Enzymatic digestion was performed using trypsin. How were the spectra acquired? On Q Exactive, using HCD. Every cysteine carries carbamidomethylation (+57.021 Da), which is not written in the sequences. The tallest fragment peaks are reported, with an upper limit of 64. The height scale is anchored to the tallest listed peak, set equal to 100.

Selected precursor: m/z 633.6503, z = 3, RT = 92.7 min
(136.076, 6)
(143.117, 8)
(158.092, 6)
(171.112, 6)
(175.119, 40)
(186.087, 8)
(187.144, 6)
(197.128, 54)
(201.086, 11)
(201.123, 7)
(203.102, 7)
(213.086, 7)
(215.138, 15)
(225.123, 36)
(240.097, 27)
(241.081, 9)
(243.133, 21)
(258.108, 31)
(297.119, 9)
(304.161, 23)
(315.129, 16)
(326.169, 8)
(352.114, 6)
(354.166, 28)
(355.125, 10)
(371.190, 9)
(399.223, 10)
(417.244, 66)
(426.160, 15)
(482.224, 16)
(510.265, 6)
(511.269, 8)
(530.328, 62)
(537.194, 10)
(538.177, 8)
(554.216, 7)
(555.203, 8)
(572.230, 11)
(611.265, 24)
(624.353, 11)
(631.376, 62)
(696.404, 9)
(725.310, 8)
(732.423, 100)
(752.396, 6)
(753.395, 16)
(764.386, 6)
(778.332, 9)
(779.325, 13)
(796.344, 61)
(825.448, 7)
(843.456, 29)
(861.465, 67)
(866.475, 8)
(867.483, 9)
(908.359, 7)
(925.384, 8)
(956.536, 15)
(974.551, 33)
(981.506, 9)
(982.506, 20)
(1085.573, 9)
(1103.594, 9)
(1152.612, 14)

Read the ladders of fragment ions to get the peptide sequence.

For the precursor at m/z 633.6503 in charge state 3+, the neutral mass is 1897.929 Da.

From a start of water plus a proton (19.018), the y ions read from the C-terminal end:
y1 175.119: +156.101 = R
y2 304.161: +129.042 = E
y3 417.244: +113.083 = L/I
y4 530.328: +113.084 = L/I
y5 631.376: +101.048 = T
y6 732.423: +101.047 = T
y7 861.465: +129.042 = E
y8 974.551: +113.086 = L/I
y9 1103.594: +129.043 = E
Taking the last y ion from MH+ leaves 795.34 = unidentified residues

b series, read from the N-terminus, beginning at a proton (1.007):
b? 225.123: +224.116 = unidentified residues
b? 354.166: +129.043 = E
b? 482.224: +128.058 = Q
b? 611.265: +129.041 = E
b? 725.310: +114.045 = N
b? 796.344: +71.034 = A
b? 925.384: +129.040 = E

Reading, N- to C-terminus: [224.116]EQENAELETTLLER (unresolved stretches are given as masses). L = Leu or Ile.

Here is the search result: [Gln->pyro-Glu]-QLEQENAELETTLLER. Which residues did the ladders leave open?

224.116 = [Gln->pyro-Glu]-QL (calculated 224.116)
The whole peptide comes to 1897.927 Da, against 1897.929 measured.

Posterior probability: 99%
Labelled peaks: 175.12 (y1), 304.16 (y2), 417.24 (y3), 530.33 (y4), 631.38 (y5), 732.42 (y6), 861.47 (y7), 974.55 (y8), 1103.59 (y9), 225.12 (b2), 354.17 (b3), 482.22 (b4), 611.27 (b5), 725.31 (b6), 796.34 (b7), 925.38 (b8), 158.09 (y1-NH3), 843.46 (y7-H2O), 956.54 (y8-H2O), 1085.57 (y9-H2O), 764.39 (y13-H2O++), 778.33 (b7-H2O), 779.33 (b7-NH3), 908.36 (b8-NH3), 197.13 (a2), 326.17 (a3), 186.09 (int(NA)), 187.14 (int(TL-CO)), 201.09 (int(AE)), 203.10 (int(TT)), 215.14 (int(TL)), 240.10 (int(EQ-H2O)), 243.13 (int(LE)), 258.11 (int(EQ)), 297.12 (int(ENA-H2O)), 315.13 (int(ENA)), 371.19 (int(LEQ))